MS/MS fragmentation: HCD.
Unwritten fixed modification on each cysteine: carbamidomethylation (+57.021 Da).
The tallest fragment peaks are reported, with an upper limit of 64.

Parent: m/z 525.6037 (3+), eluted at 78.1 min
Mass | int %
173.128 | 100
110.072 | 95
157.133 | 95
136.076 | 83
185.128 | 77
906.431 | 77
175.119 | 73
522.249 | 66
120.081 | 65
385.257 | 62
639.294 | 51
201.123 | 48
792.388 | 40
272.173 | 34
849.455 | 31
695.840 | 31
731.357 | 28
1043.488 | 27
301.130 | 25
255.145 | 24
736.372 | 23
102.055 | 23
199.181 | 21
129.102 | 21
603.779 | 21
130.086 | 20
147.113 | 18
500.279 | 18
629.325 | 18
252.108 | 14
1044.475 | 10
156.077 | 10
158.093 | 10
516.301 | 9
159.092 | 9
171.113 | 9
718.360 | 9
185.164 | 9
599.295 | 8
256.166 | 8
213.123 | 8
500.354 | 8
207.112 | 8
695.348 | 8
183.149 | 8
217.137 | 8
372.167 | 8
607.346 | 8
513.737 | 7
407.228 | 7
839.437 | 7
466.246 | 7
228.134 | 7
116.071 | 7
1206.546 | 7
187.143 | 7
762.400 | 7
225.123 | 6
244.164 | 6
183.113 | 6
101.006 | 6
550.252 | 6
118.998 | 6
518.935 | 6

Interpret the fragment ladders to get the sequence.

A neutral mass of 1573.789 Da follows from the precursor at m/z 525.6037 with charge 3+.

With water plus a proton (19.018) as the starting point, the y ladder from the C-terminus reads:
y1 175.119: +156.101 = R
y2 272.173: +97.054 = P
y3 385.257: +113.084 = L/I
y4 500.279: +115.022 = D
y5 629.325: +129.046 = E
y6 792.388: +163.063 = Y
y7 906.431: +114.043 = N
y8 1043.488: +137.057 = H
y9 1206.546: +163.058 = Y
End of the y ladder to MH+: 368.25 = unidentified residues

Partial sequence: <gap 368.25>YHNYEDLPR. Each L may be isoleucine.

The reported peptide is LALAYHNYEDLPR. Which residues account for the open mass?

368.25 = LALA (calculated 368.242)
Its calculated mass is 1573.789 Da, and the precursor gives 1573.789.

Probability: 0.99
Annotated peaks:
175.119  y1
272.173  y2
385.257  y3
500.279  y4
629.325  y5
792.388  y6
906.431  y7
1043.488  y8
522.249  y8^2
1206.546  y9
603.779  y9^2
639.294  y10^2
695.840  y11^2
731.357  y12^2
185.128  b2
158.093  y1-NH3
255.145  y2-NH3
513.737  y8-NH3^2
157.133  a2
252.108  internal HN
256.166  internal ALA
301.130  internal YH
372.167  internal AYH
102.055  imm E
110.072  imm H
136.076  imm Y